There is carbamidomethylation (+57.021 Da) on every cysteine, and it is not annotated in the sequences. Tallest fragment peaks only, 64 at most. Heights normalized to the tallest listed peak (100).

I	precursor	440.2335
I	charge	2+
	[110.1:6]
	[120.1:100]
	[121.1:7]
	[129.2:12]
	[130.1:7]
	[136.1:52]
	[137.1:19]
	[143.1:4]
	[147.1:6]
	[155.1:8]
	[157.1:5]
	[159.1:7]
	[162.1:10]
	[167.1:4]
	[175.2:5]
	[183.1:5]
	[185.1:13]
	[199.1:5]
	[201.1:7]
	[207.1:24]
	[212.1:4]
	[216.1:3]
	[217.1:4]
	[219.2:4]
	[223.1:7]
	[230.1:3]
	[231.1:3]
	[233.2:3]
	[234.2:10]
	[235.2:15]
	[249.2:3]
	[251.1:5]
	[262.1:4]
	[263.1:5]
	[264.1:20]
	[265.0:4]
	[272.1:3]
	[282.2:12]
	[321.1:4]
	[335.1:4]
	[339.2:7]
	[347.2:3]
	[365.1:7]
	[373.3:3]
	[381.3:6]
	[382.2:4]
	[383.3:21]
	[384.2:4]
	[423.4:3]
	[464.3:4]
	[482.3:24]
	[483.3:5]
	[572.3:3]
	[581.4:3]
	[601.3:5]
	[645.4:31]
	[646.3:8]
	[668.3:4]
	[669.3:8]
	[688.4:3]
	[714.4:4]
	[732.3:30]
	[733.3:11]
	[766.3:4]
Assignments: 185.1: y1, 282.2: y2, 383.3: y3, 482.3: y4, 645.4: y5, 732.3: y6, 235.2: b2, 167.1: y1-18, 264.1: y2-18, 464.3: y4-18, 714.4: y6-18, 217.1: b2-18, 207.1: a2, 136.1: immonium Y, 384.2: y3 13C, 483.3: y4 13C, 646.3: y5 13C, 733.3: y6 13C
Proposed sequence: FSYVTPR(+10.01)
Confidence in the match: high, 99%
Other candidates: nothing close
Modified residues: a heavy SILAC label on R7
Theoretical neutral mass: 878.4526 Da
Mass error: -0.1 ppm
Explained intensity: 45%
Cleavages seen: 6 of 6
Protein match: Ubiquitin carboxyl-terminal hydrolase 15 (USP15, Q9Y4E8)
Precursor neutral mass: 878.452 Da
Order taken from the database: none

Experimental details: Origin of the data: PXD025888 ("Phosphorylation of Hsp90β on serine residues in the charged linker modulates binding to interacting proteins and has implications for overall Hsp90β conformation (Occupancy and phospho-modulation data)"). Sampled organism(s): Homo sapiens. Spectrometer: Orbitrap Fusion. The fragment scans are low resolution (about ±0.5 m/z).